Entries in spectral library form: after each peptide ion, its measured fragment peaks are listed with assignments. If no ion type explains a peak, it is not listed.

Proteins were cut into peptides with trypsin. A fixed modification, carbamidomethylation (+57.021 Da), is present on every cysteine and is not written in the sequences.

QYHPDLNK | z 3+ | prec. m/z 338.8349
86.098: 11% = L/I immonium,
101.070: 2% = a1+,
110.071: 10% = H immonium,
147.113: 4% = y1+,
244.128: 4% = y2-NH3+,
261.151: 18% = y2+,
274.117: 7% = b2-H2O+,
326.169: 4% = int(PDL),
333.163: 42% = precursor-NH3+++,
353.186: 2% = y6-H2O++,
362.190: 11% = y6++,
374.238: 15% = y3+,
411.175: 13% = b3-H2O+,
412.159: 37% = b3-NH3+,
429.187: 12% = b3+,
440.215: 9% = int(PDLN),
489.265: 13% = y4+,
509.220: 3% = b4-NH3+,
569.299: 3% = y5-NH3+,
586.315: 100% = y5+,
623.252: 2% = b5-H2O+,
624.239: 37% = b5-NH3+,
736.334: 3% = b6-H2O+,
737.328: 14% = b6-NH3+,
754.357: 2% = b6+,
850.377: 3% = b7-H2O+,
851.379: 4% = b7-NH3+,
868.391: 5% = b7+,
886.440: 14% = y7+
Est. probability: 0.99

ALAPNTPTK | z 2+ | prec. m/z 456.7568
84.081: 2% = K-NH3 immonium,
86.097: 16% = L/I immonium,
130.083: 3% = y1-NH3+,
147.110: 5% = y1+,
157.129: 29% = a2+,
185.125: 44% = b2+,
248.156: 3% = y2+,
256.161: 12% = b3+,
295.136: 1% = int(PNT-H2O),
300.150: 2% = int(TPT),
313.145: 4% = int(PNT),
320.171: 2% = y6-H2O++,
327.200: 3% = y3-H2O+,
345.207: 13% = y3+,
356.189: 2% = y7-NH3++,
428.246: 3% = y4-H2O+,
446.261: 8% = y4+,
542.288: 1% = y5-H2O+,
560.306: 11% = y5+,
639.337: 2% = y6-H2O+,
640.330: 2% = y6-NH3+,
657.358: 100% = y6+,
710.386: 5% = y7-H2O+,
728.389: 18% = y7+,
841.479: 1% = y8+
Est. probability: 0.99

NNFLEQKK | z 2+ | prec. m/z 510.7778
84.044: 47% = E-H2O immonium,
84.081: 86% = K-NH3 immonium,
86.096: 72% = L/I immonium,
87.055: 64% = a1+,
101.071: 26% = Q immonium,
102.055: 38% = E immonium,
120.081: 74% = F immonium,
129.102: 100% = y1-H2O+,
130.086: 47% = y1-NH3+,
147.113: 79% = y1+,
201.098: 14% = a2+,
212.066: 43% = b2-NH3+,
229.093: 85% = b2+,
258.146: 22% = y4-NH3++,
275.208: 24% = y2+,
359.134: 11% = b3-NH3+,
371.189: 5% = int(LEQ),
376.160: 33% = b3+,
385.256: 6% = y3-H2O+,
386.240: 12% = y3-NH3+,
396.732: 7% = y6++,
403.265: 15% = y3+,
453.754: 16% = y7++,
502.264: 28% = precursor-NH3++,
514.298: 17% = y4-H2O+,
532.311: 25% = y4+,
645.391: 50% = y5+,
792.457: 44% = y6+
Est. probability: 0.99